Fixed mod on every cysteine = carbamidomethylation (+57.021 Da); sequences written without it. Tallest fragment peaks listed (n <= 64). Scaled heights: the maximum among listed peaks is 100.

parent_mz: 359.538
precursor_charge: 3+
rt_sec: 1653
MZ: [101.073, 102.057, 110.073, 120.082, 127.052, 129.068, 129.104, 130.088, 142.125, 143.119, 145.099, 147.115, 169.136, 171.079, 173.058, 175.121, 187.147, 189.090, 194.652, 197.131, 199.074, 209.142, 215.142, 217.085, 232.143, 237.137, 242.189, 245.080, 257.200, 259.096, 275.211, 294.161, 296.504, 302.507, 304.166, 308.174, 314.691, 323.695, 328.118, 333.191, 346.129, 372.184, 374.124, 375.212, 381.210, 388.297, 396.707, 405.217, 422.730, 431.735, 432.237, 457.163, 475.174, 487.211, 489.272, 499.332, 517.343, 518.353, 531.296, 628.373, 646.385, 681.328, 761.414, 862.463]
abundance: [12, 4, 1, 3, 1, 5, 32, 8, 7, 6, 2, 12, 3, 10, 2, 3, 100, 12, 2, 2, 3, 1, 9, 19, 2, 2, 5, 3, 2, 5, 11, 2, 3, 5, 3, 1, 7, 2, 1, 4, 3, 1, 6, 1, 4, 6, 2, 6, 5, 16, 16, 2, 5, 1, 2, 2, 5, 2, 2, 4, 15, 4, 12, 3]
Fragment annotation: 147.115: y1, 275.211: y2, 388.297: y3, 194.652: y3²⁺, 517.343: y4, 646.385: y5, 323.695: y5²⁺, 761.414: y6, 381.210: y6²⁺, 862.463: y7, 431.735: y7²⁺, 215.142: b2, 129.104: y1-H2O, 130.088: y1-NH3, 257.200: y2-H2O, 499.332: y4-H2O, 628.373: y5-H2O, 314.691: y5-H2O²⁺, 422.730: y7-H2O²⁺, 197.131: b2-H2O, 187.147: a2, 189.090: internal-TD-CO, 199.074: internal-TD-H2O, 217.085: internal-TD, 242.189: internal-IK, 245.080: internal-DE, 259.096: internal-EE, 328.118: internal-TDE-H2O, 346.129: internal-TDE, 372.184: internal-EEI, 374.124: internal-DEE, 475.174: internal-TDEE, 487.211: internal-DEEI, 102.057: immonium E, 432.237: y7²⁺ 13C
Match: TITDEEIKK (0.99)
Modified residues: none
Monoisotopic mass: 1075.5761 Da
Intensity explained: 77%
Bonds covered: 7 of 8
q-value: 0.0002
Taxon: Carnobacterium maltaromaticum
Observed mass: 1075.592 Da
Order taken from the database: T1-I2

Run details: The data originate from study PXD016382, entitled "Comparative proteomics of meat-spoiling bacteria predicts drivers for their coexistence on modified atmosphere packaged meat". Sample conditions: material: bacterial cells; medium: meat simulation medium; time: exponential growth phase. Digestion enzyme: trypsin. Fragment spectra were generated by HCD and measured on Q Exactive HF-X.